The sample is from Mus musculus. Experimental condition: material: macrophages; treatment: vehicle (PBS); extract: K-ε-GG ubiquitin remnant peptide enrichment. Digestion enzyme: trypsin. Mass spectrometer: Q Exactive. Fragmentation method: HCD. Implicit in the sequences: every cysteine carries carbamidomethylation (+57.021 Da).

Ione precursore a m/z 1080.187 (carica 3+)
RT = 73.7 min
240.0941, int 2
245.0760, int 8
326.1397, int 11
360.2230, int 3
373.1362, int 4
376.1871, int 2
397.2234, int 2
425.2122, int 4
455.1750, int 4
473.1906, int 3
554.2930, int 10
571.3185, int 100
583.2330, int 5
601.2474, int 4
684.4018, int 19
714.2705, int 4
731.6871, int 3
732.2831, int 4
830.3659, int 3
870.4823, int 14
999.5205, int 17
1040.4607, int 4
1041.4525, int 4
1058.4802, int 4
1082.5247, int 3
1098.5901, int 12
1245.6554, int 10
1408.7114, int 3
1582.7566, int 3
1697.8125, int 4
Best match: EVDEQMLNVQNK(gg)NSSYFVEWIPNNVK (0.90)
Theoretical neutral mass: 3237.5401 Da
Matched intensity: 90%
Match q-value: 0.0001
Neutral mass: 3237.539 Da
What each peak is: 571.32 y5; 684.40 y6; 999.52 y8; 870.48 y7; 1098.59 y9; 1245.66 y10; 554.29 y5-NH3; 245.08 int. DE; 583.23 b5-H2O; 1058.48 b9; 732.28 b6; 601.25 b5; 1041.45 b9-NH3; 425.21 int. PNNV; 714.27 b6-H2O; 1040.46 b9-H2O; 455.18 b4-H2O; 373.14 int. DEQ; 1408.71 y11; 473.19 b4; 1082.52 y17-NH3(2+); 360.22 y3; 376.19 int. FVE; 397.22 int. WIP